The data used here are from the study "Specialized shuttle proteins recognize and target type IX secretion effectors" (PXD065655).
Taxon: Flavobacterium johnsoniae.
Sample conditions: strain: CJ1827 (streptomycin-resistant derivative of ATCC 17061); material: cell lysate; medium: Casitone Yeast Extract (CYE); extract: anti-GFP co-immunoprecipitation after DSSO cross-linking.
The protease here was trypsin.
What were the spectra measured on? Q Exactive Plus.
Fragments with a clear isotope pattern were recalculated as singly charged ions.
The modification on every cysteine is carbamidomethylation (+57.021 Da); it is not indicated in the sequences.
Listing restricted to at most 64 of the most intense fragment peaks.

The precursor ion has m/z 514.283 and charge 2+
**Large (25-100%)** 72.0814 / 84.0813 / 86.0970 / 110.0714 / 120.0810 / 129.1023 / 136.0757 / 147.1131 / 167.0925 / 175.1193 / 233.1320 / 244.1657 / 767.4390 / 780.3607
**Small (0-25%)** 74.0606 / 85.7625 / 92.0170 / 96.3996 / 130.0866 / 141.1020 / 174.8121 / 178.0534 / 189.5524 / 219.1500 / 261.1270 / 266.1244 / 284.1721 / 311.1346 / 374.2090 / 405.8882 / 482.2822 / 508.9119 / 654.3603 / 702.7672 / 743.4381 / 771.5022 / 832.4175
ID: M[Oxidation]LLEIQHK
Confidence: 98%
Mods: oxidation on M1 | Calculated monoisotopic mass: 1026.5532 Da | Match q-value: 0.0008 | Observed mass: 1026.551 Da | Residues the ladder does not order: M1-L2, E4-Q6
What each peak is: 147.1131 = y1 | 284.1721 = y2 | 654.3603 = y5 | 767.4390 = y6 | 261.1270 = b2 | 374.2090 = b3 | 129.1023 = y1-18 | 130.0866 = y1-17 | 233.1320 = a2 | 482.2822 = prec-64^2 | 84.0813 = imm(K-17) | 86.0970 = imm(L/I) | 110.0714 = imm(H)